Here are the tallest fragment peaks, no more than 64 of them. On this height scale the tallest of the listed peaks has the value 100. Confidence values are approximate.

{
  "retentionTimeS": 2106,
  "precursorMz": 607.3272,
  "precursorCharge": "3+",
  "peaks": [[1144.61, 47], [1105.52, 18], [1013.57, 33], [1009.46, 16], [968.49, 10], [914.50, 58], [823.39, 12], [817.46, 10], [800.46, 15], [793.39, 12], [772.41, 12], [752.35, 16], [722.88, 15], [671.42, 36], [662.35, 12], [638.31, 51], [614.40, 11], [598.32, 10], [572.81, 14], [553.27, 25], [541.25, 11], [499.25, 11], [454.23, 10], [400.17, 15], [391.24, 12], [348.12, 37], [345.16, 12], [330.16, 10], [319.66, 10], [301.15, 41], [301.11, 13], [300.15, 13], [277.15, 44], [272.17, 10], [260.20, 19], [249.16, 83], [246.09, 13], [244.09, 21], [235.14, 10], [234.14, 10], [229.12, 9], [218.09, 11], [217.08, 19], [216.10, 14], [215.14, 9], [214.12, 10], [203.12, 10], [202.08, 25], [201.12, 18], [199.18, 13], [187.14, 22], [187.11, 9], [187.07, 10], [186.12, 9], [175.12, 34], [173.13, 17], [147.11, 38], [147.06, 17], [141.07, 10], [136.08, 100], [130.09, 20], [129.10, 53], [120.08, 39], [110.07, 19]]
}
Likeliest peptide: LYVSNVMVNEGPTLKR
Certainty: 0.99
Runners-up: none
Elemental formula: C80H134N22O24S; Monoisotopic mass: 1818.9662 Da; Precursor mass error: -3.5 ppm; Matched intensity: 40%; Bond coverage: 9 of 15; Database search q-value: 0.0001; Residues whose order the peaks leave open: L1-Y2, S4-V6, P12-K15
Fragment matches:
175.12  y(1)
614.40  y(5)
671.42  y(6)
800.46  y(7)
914.50  y(8)
1013.57  y(9)
1144.61  y(10)
572.81  y(10) 2+
722.88  y(13) 2+
277.15  b(2)
249.16  a(2)
301.11  NEG internal
301.15  VSN internal
345.16  NVM internal
136.08  imm Y

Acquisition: Cleavage enzyme: trypsin. Tandem mass spectra were obtained on Orbitrap Exploris 480 by means of HCD fragmentation.